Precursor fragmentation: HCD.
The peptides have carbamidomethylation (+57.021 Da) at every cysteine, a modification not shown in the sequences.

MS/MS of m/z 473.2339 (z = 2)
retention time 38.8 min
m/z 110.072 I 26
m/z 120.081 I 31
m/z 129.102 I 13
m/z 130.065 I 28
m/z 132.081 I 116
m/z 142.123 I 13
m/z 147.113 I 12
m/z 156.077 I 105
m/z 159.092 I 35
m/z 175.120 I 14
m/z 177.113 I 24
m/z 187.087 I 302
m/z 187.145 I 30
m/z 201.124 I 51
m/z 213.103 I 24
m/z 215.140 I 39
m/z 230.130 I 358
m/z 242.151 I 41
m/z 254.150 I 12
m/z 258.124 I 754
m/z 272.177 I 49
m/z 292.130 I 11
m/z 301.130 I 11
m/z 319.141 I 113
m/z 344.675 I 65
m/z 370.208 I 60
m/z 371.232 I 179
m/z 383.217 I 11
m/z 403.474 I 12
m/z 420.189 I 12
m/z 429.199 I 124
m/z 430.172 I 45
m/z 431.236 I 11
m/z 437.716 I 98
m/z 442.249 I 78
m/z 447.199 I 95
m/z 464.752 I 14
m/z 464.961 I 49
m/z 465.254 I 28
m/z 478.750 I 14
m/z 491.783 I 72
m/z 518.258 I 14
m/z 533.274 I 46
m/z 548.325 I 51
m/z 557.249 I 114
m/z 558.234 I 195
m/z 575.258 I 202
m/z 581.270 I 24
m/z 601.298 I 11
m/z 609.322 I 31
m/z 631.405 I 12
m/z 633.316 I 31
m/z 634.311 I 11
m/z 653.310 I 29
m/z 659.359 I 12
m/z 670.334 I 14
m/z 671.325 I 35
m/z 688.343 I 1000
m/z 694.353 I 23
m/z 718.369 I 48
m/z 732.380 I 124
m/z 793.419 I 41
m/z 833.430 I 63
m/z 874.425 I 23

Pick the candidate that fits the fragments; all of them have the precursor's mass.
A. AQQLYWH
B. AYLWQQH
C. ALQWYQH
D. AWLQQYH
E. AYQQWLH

Candidate D. b and y ions matched: 3 for A, 3 for B, 4 for C, 9 for D and 3 for E.

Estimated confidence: almost certain
Fragment ions:
110.072  H immonium
156.077  y1
159.092  W immonium
230.130  a2
242.151  int(LQ)
258.124  b2
292.130  int(QY)
301.130  y2-H2O
319.141  y2
344.675  y5²⁺
370.208  int(LQQ)
420.189  int(QQY)
429.199  y6-NH3²⁺
430.172  y3-NH3
437.716  y6²⁺
447.199  y3
533.274  int(LQQY)
557.249  y4-H2O
558.234  y4-NH3
575.258  y4
609.322  b5-H2O
688.343  y5
874.425  y6